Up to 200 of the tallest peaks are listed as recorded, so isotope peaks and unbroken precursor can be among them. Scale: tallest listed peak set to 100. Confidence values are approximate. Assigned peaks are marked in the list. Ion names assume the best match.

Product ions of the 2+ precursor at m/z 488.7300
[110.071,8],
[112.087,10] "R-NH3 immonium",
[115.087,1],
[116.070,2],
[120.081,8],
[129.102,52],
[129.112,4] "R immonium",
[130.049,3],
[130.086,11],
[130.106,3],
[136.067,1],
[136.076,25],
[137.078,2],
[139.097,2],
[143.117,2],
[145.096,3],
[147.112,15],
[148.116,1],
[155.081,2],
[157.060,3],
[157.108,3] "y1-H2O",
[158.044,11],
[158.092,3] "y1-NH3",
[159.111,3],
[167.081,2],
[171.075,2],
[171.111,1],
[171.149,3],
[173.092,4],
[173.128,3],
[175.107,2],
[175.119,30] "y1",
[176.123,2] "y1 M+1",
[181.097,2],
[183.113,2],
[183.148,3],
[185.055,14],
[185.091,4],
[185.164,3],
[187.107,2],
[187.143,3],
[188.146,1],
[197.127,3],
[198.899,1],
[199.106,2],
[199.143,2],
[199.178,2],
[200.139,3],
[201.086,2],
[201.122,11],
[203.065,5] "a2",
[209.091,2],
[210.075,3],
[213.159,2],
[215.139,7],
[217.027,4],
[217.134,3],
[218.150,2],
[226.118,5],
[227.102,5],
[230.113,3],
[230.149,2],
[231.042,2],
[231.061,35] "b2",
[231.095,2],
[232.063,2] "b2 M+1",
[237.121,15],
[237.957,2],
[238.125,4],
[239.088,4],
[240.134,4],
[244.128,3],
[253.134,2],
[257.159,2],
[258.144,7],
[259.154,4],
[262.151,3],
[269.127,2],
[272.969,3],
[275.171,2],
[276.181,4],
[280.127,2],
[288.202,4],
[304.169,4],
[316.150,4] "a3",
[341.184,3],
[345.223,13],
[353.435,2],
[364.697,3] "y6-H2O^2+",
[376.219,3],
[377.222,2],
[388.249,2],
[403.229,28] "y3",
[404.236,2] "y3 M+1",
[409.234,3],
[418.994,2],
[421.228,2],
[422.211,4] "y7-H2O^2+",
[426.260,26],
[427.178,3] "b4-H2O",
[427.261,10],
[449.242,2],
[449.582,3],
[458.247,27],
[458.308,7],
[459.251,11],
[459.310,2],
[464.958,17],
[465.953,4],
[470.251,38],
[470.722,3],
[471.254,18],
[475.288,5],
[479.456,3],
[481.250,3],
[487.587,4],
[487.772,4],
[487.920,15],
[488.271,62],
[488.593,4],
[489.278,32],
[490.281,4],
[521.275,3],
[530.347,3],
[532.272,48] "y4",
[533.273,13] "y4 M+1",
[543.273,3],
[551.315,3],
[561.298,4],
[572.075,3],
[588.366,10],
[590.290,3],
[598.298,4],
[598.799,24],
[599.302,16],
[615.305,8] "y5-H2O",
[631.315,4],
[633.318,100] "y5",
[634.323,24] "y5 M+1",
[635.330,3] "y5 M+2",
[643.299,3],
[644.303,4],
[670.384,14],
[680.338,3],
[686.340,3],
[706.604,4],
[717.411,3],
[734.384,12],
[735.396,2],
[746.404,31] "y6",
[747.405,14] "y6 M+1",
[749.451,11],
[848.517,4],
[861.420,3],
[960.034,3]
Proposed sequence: N[Deamidated]DLTEVER (0.99)
Chemical formula: C39H65N11O18
Error: -5.6 ppm
Bonds covered: 5 of 7
Species: Homo sapiens
Observed mass: 975.445 Da
Order not shown by the fragments: N1-D2, V6-E7

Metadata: The sample material stems from Homo sapiens. The peptides come from proteins digested with trypsin. MS/MS fragmentation: HCD.